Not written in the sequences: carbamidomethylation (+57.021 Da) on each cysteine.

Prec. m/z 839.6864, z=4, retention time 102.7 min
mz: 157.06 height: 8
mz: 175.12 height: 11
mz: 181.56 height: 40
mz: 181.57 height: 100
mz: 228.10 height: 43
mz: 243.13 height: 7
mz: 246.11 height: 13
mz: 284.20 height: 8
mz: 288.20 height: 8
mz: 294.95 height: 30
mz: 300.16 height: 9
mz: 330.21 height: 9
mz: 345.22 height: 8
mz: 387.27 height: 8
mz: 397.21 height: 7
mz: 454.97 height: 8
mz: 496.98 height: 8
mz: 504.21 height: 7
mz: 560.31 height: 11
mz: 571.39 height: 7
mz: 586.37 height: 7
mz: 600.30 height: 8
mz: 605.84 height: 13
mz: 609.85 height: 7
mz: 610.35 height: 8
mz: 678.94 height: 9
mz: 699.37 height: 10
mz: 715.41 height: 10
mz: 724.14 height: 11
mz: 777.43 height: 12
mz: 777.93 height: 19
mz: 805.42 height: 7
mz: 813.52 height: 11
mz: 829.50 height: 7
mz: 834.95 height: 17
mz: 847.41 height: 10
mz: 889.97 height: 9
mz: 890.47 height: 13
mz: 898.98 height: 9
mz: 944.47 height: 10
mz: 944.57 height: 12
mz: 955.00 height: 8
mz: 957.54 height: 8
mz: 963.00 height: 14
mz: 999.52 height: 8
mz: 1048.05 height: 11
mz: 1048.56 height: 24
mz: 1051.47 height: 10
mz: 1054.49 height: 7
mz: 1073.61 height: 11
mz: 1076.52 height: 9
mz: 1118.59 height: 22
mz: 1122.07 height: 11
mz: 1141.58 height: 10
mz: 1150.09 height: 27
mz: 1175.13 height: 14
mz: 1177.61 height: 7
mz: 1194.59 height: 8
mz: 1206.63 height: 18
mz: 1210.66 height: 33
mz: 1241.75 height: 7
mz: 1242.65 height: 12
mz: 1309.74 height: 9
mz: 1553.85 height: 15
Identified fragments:
| m/z | ion |
|---|---|
| 175.12 | y1 +R |
| 288.20 | y2 +I |
| 387.27 | y3 +V |
| 571.39 | y5 +AL |
| 813.52 | y7 +LE |
| 944.57 | y8 +M |
| 1073.61 | y9 +E |
| 1210.66 | y10 +H |
| 605.84 | y10^2 |
| 1309.74 | y11 +V |
| 1553.85 | y13 +PF |
| 777.43 | y13^2 |
| 963.00 | y16^2 +EQN |
| 1048.05 | y17^2 +K[Acetyl] |
| 1150.09 | y19^2 +GM[Oxidation] |
| 1206.63 | y20^2 +L |
| 246.11 | b3 +SSA |
| 944.47 | b11 |
| 889.97 | y15-NH3^2 |
| 1141.58 | y19-NH3^2 |
| 157.06 | b2-H2O |
| 228.10 | b3-H2O |
| 284.20 | internal-ALV |
| 504.21 | internal-GM[Oxidation]K[Acetyl]E |
| 777.93 | y13^2 isotope |
| 890.47 | y15-NH3^2 isotope |
| 1048.56 | y17^2 isotope |
Best match: SSAVGAASELALGM[Oxidation]K[Acetyl]EQNPFVHEMLEALVIR
Confidence: confident, 99%
Other possibilities: none close
Mods: oxidation on M14 and acetylation on K15
Precursor error: +6.3 ppm
Share of listed intensity explained: 44%
Cleavages seen: 15 of 30
Source protein: Importin subunit beta-4 (KAP123, P40069)
Position in protein: 881-911
Protein's organism: Saccharomyces cerevisiae
Order not shown by the fragments: S1-A3, V4-A11, G13-M14, E16-N18, P19-F20, L25-E26, A27-L28

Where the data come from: The sample under study is from Saccharomyces cerevisiae. Conditions of this sample: material: cells; medium: medium lacking leucine and uracil. For digestion, trypsin was used. Mass spectrometer: Orbitrap Eclipse. Fragmentation method: HCD.